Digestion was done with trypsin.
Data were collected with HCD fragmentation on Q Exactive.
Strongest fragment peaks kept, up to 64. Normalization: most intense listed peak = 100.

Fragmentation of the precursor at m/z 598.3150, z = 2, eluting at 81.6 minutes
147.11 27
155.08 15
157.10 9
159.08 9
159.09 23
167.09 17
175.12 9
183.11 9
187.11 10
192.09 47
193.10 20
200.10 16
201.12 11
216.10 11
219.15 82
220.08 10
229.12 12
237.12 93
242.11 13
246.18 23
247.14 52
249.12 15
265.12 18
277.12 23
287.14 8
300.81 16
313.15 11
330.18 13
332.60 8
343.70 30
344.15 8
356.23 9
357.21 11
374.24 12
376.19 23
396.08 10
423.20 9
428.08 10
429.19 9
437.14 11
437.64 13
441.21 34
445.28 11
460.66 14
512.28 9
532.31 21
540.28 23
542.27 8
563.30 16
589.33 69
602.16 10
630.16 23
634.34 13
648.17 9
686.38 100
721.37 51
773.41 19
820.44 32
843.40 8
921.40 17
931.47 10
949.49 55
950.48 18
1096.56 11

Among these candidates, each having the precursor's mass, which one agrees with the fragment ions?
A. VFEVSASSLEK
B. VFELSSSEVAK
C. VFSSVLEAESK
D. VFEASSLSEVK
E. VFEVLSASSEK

It is A, VFEVSASSLEK. Ion matches (b and y): 9 for A, 6 for B, 4 for C, 7 for D and 7 for E.

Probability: 99%
Peak annotations:
y1	147.11
y5	563.30
y6	634.34
y7	721.37
y8	820.44
y9	949.49
y10	1096.56
b2	247.14
b3	376.19
y9-H2O	931.47
a2	219.15